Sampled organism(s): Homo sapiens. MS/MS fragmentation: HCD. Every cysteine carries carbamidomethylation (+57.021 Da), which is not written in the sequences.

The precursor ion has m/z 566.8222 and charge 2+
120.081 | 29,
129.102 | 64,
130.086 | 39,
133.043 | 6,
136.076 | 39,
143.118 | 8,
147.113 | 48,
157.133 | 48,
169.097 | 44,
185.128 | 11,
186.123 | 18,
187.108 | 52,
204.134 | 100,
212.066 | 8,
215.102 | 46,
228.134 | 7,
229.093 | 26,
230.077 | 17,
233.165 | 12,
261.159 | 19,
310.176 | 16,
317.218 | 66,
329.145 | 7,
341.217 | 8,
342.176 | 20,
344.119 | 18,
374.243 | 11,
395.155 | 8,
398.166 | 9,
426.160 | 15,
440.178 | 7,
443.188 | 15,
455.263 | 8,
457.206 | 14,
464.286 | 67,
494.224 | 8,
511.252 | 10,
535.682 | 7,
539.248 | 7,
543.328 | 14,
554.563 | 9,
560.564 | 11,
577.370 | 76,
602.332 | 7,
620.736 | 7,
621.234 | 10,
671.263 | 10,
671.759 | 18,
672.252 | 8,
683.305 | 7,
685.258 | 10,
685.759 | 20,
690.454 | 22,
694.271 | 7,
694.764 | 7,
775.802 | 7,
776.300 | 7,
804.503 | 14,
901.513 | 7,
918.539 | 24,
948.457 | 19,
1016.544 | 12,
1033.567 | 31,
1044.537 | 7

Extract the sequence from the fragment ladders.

Neutral precursor mass: 1131.630 Da, from m/z 566.8222 at charge 2+.

y ladder, starting at 19.018 for water plus a proton, read from the C-terminus:
y1 147.113: +128.095 = K
y2 204.134: +57.021 = G
y3 317.218: +113.084 = L/I
y4 464.286: +147.068 = F
y5 577.370: +113.084 = L/I
y6 690.454: +113.084 = L/I
y7 804.503: +114.049 = N
y8 918.539: +114.036 = N
y9 1033.567: +115.028 = D
Last y -> MH+ (whole peptide): 99.07 = V

b series | from N-terminus | start H+ (1.007):
b2 215.102: +214.095 = maybe D + V; order not shown
b3 329.145: +114.043 = N
b4 443.188: +114.043 = N

Matched peptide: VDNNILFLGK. Calculated mass: 1131.629 Da. Note that the steps do not separate L from I.

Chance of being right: 0.99
Labelled peaks: 147.11: y1, 204.13: y2, 317.22: y3, 464.29: y4, 577.37: y5, 690.45: y6, 804.50: y7, 918.54: y8, 1033.57: y9, 215.10: b2, 329.15: b3, 443.19: b4, 129.10: y1-H2O, 130.09: y1-NH3, 186.12: y2-H2O, 901.51: y8-NH3, 1016.54: y9-NH3, 426.16: b4-NH3, 539.25: b5-NH3, 187.11: a2, 228.13: int. NI, 229.09: int. NN, 230.08: int. DN, 233.17: int. LF-CO, 261.16: int. LF, 341.22: int. NIL, 342.18: int. NNI, 344.12: int. DNN, 374.24: int. ILF, 455.26: int. NNIL, 457.21: int. DNNI, 120.08: Imm-F